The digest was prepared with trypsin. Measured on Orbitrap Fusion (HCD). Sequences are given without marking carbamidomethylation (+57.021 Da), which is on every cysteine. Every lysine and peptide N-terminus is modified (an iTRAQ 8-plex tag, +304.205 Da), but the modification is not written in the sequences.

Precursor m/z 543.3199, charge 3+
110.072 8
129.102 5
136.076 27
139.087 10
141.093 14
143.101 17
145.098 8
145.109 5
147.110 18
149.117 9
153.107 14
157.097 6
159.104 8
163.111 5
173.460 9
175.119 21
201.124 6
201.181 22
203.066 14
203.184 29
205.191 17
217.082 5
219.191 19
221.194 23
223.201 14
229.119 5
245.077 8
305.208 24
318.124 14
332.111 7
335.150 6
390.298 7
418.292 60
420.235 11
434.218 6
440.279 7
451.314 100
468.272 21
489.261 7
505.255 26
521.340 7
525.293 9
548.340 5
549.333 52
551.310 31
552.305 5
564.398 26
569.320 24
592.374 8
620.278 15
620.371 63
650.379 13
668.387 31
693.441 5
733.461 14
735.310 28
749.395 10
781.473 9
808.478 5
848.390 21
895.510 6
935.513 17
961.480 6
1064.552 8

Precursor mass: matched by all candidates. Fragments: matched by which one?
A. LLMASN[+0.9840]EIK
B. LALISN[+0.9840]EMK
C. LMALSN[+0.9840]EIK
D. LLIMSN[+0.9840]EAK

The answer is C. Ion matches (b and y): 9 for A, 2 for B, 11 for C and 2 for D.

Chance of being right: 99%
Explained peaks:
- 451.314: y1
- 620.371: b3
- 418.292: b1
- 549.333: b2
- 564.398: y2
- 935.513: b6
- 733.461: b4
- 592.374: a3
- 1064.552: b7
- 390.298: a1
- 521.340: a2
- 895.510: y5
- 693.441: y3
- 808.478: y4